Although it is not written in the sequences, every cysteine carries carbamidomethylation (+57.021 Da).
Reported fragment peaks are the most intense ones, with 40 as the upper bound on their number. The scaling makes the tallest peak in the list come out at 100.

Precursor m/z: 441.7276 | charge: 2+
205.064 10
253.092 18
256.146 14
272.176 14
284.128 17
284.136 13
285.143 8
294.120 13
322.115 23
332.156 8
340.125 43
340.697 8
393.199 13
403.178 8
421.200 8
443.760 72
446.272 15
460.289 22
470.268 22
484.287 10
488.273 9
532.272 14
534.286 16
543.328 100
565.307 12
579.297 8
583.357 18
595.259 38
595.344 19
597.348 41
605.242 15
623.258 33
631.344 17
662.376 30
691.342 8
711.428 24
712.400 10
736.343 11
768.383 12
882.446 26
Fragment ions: y3 +WIK at 446.272; y4 +P at 543.328; y5(2+) +H at 340.697; b3 +SDH at 340.125; b5 +PW at 623.258; b6 +I at 736.343; b3-18 at 322.115; b5-18 at 605.242; a5 at 595.259; precursor at 882.446; internal HPW at 421.200
ID: SDHPWIK
Estimated confidence: 0.99
Lower-ranked matches: n/a
Modifications: none | Error: +1.2 ppm | Bonds covered: 5 of 6 | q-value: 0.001 | Species: Caulobacter vibrioides | Observed mass: 881.441 Da

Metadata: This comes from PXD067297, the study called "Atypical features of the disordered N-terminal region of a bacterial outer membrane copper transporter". The material is from Caulobacter vibrioides NA1000. The proteins had been digested by trypsin. Source instrument: timsTOF Pro.